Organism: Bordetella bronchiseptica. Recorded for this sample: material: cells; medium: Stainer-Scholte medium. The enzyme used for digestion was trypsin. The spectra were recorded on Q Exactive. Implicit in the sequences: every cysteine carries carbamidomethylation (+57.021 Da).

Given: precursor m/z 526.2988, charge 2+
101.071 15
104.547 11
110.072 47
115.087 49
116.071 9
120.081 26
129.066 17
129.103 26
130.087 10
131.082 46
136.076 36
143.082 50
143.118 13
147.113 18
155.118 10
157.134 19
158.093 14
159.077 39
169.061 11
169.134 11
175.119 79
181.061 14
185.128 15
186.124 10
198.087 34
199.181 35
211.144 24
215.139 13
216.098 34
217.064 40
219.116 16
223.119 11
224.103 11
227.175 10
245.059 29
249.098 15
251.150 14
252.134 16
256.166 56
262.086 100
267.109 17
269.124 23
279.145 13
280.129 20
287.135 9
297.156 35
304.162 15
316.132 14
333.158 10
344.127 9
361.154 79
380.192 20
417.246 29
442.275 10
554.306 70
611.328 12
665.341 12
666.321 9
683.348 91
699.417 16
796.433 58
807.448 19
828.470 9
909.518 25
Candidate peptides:
1) AALIEHLER 99%
Modified residues: none
Mass error: +0.8 ppm
Matched intensity: 38%
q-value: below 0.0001
Source protein: Histidine--tRNA ligase (hisS, Q7WHN1)
Residues: 182-190
Protein's organism: Bordetella bronchiseptica
Observed mass: 1050.583 Da
Residues the ladder does not order: none
Explained peaks: 683.348 (y5), 175.119 (y1), 554.306 (y4), 796.433 (y6), 256.166 (b3), 143.082 (b2), 115.087 (a2), 110.072 (imm. H), 417.246 (y3), 909.518 (y7), 380.192 (internal IEH), 304.162 (y2), 158.093 (y1-NH3), 665.341 (y5-H2O), 287.135 (y2-NH3), 666.321 (y5-NH3)